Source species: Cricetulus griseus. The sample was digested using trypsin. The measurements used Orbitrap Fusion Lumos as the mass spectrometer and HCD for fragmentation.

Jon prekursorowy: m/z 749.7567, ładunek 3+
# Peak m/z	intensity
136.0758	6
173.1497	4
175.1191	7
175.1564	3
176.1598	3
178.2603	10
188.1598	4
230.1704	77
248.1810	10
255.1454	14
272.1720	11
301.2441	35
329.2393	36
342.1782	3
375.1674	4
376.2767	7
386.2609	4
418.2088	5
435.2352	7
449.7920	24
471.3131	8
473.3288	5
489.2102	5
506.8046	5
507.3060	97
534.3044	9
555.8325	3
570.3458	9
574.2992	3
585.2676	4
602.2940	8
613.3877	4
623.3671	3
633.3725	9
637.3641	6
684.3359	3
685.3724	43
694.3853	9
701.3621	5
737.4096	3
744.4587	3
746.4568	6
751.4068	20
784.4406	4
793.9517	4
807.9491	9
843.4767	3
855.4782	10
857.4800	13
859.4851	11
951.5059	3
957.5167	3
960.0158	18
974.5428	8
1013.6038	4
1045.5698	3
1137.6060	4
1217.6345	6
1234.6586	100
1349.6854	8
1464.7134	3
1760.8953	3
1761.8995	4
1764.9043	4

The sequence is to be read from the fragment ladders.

The precursor's neutral mass is 2246.248 Da, given m/z 749.7567 and charge 3+.

y-ion ladder, read starting at the C-terminus, from H2O plus a proton (19.018):
y1 175.1191: +156.1013 = R
y2 272.1720: +97.0529 = P
y3 435.2352: +163.0632 = Y
y4 534.3044: +99.0692 = V
y5 633.3725: +99.0681 = V
y6 746.4568: +113.0843 = L/I
y8 974.5428: +228.0860 = a gap consistent with M + P, or N + N
y9 1137.6060: +163.0632 = Y
y10 1234.6586: +97.0526 = P
y11 1349.6854: +115.0268 = D
y12 1464.7134: +115.0280 = D
Going from the last y ion to the whole peptide (MH+): 782.54 = a gap that this step does not resolve

b ions: N-terminus first, starting mass one proton (1.007):
b1 329.2393: +328.2320 = V with the terminal +229.16
b(n) 1013.6038: +684.3645 = a gap that this step does not resolve

Joining the ladders at b 329.2393 and y 1464.7134: 454.31 = a gap consistent with K(+229.16) + P

So far the sequence reads (tmt)-V<454.31>DDPY<228.0860>LVVYPR, with masses in place of the unread parts. Each L may be isoleucine.

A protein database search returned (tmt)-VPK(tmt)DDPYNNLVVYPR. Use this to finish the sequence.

Gap 454.31 -> PK(tmt) (454.311)
Gap 228.0860 -> NN (228.086)
Its calculated mass is 2246.246 Da, and the precursor gives 2246.248.

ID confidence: 99%
What each peak is: 175.12 -> y(1) +R, 272.17 -> y(2) +P, 435.24 -> y(3) +Y, 534.30 -> y(4) +V, 633.37 -> y(5) +V, 746.46 -> y(6) +L, 974.54 -> y(8) +NN, 1137.61 -> y(9) +Y, 1234.66 -> y(10) +P, 1349.69 -> y(11) +D, 1464.71 -> y(12) +D, 960.02 -> y(14)²⁺ +PK(tmt), 329.24 -> b(1) +(tmt)-V, 449.79 -> b(4)²⁺ +PK(tmt)D, 1013.60 -> b(5) +D, 507.31 -> b(5)²⁺, 555.83 -> b(6)²⁺ +P, 637.36 -> b(7)²⁺ +Y, 694.39 -> b(8)²⁺ +N, 751.41 -> b(9)²⁺ +N, 807.95 -> b(10)²⁺ +L, 857.48 -> b(11)²⁺ +V, 255.15 -> y(2)-NH3, 418.21 -> y(3)-NH3, 843.48 -> y(7)-NH3, 957.52 -> y(8)-NH3, 1217.63 -> y(10)-NH3, 951.51 -> y(14)-NH3²⁺, 301.24 -> a(1), 342.18 -> int(NNL), 375.17 -> int(PYN), 489.21 -> int(PYNN), 570.35 -> int(PK(tmt)D), 602.29 -> int(PYNNL), 685.37 -> int(PK(tmt)DD), 701.36 -> int(PYNNLV), 136.08 -> imm. Y, 230.17 -> whole tag